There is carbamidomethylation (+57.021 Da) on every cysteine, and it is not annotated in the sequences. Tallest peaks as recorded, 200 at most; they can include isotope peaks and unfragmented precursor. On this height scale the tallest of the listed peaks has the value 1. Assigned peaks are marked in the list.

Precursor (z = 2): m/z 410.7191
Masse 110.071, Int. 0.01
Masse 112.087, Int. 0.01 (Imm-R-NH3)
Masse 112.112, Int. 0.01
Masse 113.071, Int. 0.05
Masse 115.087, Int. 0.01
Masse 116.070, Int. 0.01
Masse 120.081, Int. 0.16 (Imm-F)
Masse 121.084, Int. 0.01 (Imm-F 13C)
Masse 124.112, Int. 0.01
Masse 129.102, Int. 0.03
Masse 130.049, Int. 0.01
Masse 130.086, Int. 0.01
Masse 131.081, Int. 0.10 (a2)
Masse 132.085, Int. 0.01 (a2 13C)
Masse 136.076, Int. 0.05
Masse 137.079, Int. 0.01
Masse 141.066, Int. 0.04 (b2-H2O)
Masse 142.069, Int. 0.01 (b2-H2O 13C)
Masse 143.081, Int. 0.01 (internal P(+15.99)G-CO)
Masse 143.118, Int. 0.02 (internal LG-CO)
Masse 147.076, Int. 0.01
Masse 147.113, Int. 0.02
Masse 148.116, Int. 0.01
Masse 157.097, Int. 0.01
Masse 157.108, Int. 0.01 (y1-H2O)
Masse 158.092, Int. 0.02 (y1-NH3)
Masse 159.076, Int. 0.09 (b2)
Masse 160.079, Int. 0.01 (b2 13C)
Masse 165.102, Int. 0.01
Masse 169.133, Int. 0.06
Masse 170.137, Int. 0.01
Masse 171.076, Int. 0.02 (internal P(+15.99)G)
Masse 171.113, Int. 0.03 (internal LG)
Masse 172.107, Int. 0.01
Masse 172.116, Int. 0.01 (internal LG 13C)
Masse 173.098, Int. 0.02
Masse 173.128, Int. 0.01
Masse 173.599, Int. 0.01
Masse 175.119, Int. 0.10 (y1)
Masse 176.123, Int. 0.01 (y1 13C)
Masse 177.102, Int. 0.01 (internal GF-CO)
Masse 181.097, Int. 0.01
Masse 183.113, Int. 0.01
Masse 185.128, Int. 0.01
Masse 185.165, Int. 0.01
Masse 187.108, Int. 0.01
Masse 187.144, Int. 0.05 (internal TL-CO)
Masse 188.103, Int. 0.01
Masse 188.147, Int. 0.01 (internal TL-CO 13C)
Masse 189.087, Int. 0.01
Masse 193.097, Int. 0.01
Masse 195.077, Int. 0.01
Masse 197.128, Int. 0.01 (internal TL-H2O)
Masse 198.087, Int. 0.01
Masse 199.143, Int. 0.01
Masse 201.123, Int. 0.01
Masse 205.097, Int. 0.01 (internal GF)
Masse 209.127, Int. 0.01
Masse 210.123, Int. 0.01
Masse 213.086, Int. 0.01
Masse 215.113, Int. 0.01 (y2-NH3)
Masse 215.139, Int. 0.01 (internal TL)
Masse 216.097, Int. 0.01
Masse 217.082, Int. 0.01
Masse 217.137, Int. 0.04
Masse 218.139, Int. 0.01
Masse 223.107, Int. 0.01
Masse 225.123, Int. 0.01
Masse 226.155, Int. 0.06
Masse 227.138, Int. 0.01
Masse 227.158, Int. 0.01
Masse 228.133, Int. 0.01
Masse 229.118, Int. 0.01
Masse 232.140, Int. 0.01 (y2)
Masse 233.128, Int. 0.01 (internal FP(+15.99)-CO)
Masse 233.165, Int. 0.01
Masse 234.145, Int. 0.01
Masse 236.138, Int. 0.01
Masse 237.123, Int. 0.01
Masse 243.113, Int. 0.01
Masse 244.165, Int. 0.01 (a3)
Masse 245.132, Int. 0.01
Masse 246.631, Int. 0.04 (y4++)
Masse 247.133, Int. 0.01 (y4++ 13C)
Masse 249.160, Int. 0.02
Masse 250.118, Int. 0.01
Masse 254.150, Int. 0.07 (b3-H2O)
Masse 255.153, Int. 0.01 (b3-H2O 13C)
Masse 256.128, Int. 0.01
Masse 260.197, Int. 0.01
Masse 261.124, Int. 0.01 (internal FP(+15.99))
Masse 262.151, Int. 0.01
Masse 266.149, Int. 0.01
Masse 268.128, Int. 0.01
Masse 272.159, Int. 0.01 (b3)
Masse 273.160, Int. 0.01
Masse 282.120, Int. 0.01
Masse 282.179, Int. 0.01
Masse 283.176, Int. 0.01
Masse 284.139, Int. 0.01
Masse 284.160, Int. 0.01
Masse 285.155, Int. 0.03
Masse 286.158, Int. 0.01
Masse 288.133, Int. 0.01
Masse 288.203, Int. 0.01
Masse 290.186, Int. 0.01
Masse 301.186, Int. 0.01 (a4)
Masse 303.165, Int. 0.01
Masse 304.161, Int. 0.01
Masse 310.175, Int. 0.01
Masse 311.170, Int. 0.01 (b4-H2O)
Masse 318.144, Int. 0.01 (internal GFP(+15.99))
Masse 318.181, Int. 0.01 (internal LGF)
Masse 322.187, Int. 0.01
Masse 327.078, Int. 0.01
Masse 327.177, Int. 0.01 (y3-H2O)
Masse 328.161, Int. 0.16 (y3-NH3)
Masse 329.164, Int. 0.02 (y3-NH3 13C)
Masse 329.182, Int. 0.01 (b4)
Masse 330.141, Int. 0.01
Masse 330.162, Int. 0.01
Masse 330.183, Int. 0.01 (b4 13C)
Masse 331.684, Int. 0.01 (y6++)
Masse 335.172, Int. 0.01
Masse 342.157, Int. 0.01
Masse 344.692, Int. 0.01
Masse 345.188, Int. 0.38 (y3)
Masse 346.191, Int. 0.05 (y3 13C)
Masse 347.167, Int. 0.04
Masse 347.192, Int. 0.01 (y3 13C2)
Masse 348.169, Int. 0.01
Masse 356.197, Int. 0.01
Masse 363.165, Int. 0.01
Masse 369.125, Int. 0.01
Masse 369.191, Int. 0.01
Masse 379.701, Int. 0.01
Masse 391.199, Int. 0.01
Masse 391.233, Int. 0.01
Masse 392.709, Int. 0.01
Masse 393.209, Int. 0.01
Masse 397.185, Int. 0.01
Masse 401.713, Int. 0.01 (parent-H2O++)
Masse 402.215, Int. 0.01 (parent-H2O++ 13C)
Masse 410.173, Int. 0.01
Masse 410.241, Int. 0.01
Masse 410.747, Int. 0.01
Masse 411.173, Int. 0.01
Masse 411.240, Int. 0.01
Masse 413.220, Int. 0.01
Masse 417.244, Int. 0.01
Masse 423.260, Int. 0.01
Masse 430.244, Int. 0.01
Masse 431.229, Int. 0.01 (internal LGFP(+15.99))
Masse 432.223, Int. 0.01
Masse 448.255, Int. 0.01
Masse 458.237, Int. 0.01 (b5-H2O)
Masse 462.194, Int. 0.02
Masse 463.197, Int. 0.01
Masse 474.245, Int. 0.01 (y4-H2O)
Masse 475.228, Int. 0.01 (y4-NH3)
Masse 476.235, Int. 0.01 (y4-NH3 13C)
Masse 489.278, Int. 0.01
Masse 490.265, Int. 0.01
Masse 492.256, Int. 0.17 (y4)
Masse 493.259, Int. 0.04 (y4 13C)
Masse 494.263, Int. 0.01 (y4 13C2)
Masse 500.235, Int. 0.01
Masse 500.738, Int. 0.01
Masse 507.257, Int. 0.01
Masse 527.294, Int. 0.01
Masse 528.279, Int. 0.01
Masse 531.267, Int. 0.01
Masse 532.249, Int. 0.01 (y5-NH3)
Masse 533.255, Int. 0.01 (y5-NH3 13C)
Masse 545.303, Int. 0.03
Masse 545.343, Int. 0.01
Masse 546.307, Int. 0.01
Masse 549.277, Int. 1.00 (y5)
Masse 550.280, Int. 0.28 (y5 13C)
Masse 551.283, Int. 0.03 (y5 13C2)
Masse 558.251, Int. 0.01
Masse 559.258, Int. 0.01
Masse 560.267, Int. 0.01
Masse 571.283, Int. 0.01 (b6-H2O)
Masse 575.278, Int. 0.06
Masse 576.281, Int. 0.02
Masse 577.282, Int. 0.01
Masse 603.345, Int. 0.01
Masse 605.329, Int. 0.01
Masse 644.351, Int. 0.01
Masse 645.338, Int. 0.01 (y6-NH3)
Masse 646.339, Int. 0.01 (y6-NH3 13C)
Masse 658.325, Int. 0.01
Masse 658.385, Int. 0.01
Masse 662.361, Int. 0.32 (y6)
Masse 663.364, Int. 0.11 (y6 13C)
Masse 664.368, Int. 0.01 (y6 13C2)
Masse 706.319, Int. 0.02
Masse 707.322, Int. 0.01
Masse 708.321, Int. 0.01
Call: GTLGFP(+15.99)GR
Assignment confidence: 0.90
Also possible: none
Modifications: oxidation on P6
Molecular formula: C36H57N11O11
Calculated mass: 819.4239 Da
Precursor mass error: -0.3 ppm
Intensity explained: 78%
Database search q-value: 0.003
Taxon: Homo sapiens
Precursor neutral mass: 819.424 Da
Order not shown by the fragments: G1-T2

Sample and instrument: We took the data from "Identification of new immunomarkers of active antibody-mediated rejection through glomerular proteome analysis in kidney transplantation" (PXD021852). Sample source (organism): Homo sapiens. Recorded for this sample: material: laser-microdissected glomeruli from FFPE kidney allograft biopsy. Enzyme used for proteolysis: trypsin. Data acquired on Orbitrap Fusion Lumos.